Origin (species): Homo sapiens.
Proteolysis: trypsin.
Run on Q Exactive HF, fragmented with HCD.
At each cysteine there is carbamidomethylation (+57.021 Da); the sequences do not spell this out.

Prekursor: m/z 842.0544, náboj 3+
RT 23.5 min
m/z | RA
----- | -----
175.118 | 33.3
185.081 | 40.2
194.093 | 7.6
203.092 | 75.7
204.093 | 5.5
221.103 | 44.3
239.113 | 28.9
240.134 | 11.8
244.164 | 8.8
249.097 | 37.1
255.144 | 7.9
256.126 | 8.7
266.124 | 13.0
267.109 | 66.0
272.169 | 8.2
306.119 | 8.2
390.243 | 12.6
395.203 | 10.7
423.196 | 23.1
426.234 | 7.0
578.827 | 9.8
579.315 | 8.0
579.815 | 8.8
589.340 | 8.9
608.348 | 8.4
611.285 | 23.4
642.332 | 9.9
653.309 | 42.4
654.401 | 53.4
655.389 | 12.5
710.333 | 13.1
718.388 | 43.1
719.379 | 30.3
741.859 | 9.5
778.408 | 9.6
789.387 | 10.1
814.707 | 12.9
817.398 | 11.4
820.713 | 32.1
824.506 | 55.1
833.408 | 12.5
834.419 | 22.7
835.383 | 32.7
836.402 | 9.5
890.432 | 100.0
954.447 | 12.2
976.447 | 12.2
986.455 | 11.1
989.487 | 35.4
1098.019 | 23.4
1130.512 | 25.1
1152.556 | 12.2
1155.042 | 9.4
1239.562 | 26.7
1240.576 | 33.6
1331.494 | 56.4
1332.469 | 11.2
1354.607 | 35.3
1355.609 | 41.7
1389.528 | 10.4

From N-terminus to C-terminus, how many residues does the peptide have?
23 residues in total.

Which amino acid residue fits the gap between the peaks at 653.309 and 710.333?
Taking the difference yields 57.024, in agreement with glycine (G), residue mass 57.021.

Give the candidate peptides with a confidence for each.
HQ[Deamidated]GVMVGM[Oxidation]GQKDSYVGDEAQSKR (good)

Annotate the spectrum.
* 890.432 = y8
* 267.109 = b2
* 718.388 = y6
* 653.309 = b6
* 1355.609 = y12 iso1
* 249.097 = b2-18
* 989.487 = y9
* 1354.607 = y12
* 175.118 = y1
* 239.113 = a2
* 611.285 = y11-18^2
* 423.196 = b4
* 834.419 = y15^2
* 710.333 = b7
* 390.243 = y3
* 833.408 = y7
* 1152.556 = y10
* 395.203 = a4
* 741.859 = y13^2
* 589.340 = y5
* 306.119 = b3-18